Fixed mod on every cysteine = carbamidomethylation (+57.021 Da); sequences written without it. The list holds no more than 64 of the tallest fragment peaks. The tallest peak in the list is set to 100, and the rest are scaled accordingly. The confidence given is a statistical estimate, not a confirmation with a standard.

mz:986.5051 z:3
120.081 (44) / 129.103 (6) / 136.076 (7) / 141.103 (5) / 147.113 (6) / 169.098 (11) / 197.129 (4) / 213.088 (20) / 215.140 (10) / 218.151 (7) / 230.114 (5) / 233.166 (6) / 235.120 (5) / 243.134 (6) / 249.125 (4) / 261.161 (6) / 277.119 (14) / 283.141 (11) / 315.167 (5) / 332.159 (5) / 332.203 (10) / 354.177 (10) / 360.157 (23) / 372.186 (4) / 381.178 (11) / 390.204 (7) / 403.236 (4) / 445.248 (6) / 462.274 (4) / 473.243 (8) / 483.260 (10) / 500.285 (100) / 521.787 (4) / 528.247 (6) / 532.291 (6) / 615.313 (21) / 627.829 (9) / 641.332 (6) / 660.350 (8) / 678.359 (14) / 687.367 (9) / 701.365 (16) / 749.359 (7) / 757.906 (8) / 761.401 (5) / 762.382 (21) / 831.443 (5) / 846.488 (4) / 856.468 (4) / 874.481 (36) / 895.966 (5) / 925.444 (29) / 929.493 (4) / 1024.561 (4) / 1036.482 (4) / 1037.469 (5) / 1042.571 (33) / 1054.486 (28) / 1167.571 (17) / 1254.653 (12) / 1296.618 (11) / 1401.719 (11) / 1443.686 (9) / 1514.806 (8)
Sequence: LTGAPHTPVPAPDFLFEIEYFDPANAK (90%)
Chemical formula: C140H201N31O40; Theoretical neutral mass: 2956.4647 Da; Error: +9.7 ppm; Intensity explained: 93%; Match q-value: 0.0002; Source protein: Protein mono-ADP-ribosyltransferase PARP16 (PARP16, Q8N5Y8); Stretches of unproven order: L1-T2, G3-T7, P8-V9, P10-A11, P12-D13, A24-N25
Fragment matches: imm F 120.081 | y1-H2O 129.103 | imm Y 136.076 | internal AP-CO 141.103 | y1 147.113 | internal AP 169.098 | b2-H2O 197.129 | internal PD 213.088 | b2 215.140 | y2 218.151 | internal TGA 230.114 | internal FL-CO 233.166 | internal PH 235.120 | internal EI 243.134 | internal FE-CO 249.125 | internal FL 261.161 | internal FE 277.119 | internal PAN 283.141 | y3-NH3 315.167 | internal PANA 354.177 | internal PDF 360.157 | internal PAPD 381.178 | internal LFE 390.204 | y4 403.236 | internal PVPAP 462.274 | internal PDFL 473.243 | y5-NH3 483.260 | y5 500.285 | b11 2+ 521.787 | internal PAPDF 528.247 | internal PHTPV 532.291 | y6 615.313 | b13 2+ 627.829 | internal PAPDFL 641.332 | b7-H2O 660.350 | b7 678.359 | b14 2+ 701.365 | b15 2+ 757.906 | y7 762.382 | b16 2+ 831.443 | a9 846.488 | b9-H2O 856.468 | b9 874.481 | b17 2+ 895.966 | y8 925.444 | b11-H2O 1024.561 | y9-H2O 1036.482 | y9-NH3 1037.469 | b11 1042.571 | y9 1054.486 | y10 1167.571 | b13 1254.653 | y11 1296.618 | b14 1401.719 | y12 1443.686 | b15 1514.806

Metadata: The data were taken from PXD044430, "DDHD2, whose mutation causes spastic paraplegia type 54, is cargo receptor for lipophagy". Sample source (organism): Homo sapiens. Sample conditions: strain: 293T; material: cell lysate; genotype: FLAG-DDHD2 overexpression; treatment: oleic acid; extract: anti-FLAG immunoprecipitation. Digestion enzyme: trypsin. MS2 spectra: HCD, acquired on Orbitrap Fusion Lumos.